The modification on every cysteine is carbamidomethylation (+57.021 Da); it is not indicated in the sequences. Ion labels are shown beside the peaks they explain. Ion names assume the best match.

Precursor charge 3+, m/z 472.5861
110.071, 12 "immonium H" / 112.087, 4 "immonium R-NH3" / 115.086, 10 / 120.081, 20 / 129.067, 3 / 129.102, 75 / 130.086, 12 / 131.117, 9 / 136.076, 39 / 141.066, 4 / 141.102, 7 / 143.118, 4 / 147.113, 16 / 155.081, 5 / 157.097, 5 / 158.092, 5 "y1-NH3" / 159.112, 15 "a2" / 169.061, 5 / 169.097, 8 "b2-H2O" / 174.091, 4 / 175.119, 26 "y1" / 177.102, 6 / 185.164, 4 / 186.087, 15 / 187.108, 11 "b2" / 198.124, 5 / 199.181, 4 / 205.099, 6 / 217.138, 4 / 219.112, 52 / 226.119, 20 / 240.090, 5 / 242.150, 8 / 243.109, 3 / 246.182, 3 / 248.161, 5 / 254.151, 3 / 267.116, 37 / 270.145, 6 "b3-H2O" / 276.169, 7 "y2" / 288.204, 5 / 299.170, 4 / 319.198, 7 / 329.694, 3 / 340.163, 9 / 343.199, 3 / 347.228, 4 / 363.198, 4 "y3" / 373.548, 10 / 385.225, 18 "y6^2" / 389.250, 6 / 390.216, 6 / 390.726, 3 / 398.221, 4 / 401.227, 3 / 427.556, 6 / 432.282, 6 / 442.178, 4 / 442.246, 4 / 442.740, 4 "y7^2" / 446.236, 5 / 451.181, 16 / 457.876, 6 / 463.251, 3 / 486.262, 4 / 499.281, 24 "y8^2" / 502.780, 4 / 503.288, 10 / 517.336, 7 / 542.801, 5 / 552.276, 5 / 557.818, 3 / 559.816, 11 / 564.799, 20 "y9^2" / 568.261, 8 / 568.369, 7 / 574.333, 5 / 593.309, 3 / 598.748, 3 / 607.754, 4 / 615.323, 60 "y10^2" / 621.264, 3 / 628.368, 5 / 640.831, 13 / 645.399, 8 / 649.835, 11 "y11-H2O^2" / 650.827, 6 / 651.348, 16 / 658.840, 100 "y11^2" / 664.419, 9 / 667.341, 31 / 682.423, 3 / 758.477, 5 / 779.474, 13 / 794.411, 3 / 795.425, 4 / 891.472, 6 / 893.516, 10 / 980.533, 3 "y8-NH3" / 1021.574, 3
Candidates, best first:
  VSTMLDRLHSTR	high
Mods: none | Molecular formula: C58H102N20O19S | Monoisotopic mass: 1414.7351 Da | Precursor mass error: +1.0 ppm | Matched intensity: 32%
Another precursor seems to contribute: YMPQNPHIIATK/3 at m/z 471.58, with y1 at 147.113 | y2 at 248.161 | y3 at 319.198 | y4 at 432.282 | y6 at 682.423 | y7 at 779.474 | y8 at 893.516 | y9 at 1021.574

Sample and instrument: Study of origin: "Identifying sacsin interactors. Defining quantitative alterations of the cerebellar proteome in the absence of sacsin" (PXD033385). Species in the dataset: Homo sapiens and Mus musculus. The study asks what sacsin, the protein lost in the neurodegenerative ataxia ARSACS, does in neurons. Endogenous sacsin was immunoprecipitated from SH-SY5Y cells differentiated into neurons, with SACS knockout cells as the negative control, to find its interactors. Label-free proteomics compared cerebella of 5-month-old Sacs knockout and wild-type mice (3 each, each injected twice). Conditions of this sample: strain: C57BL/6; material: cerebellum; genotype: wild type; extract: whole tissue lysate (8 M urea); method: Orbitrap Exploris 480. Cleavage enzyme: trypsin. These are HCD spectra.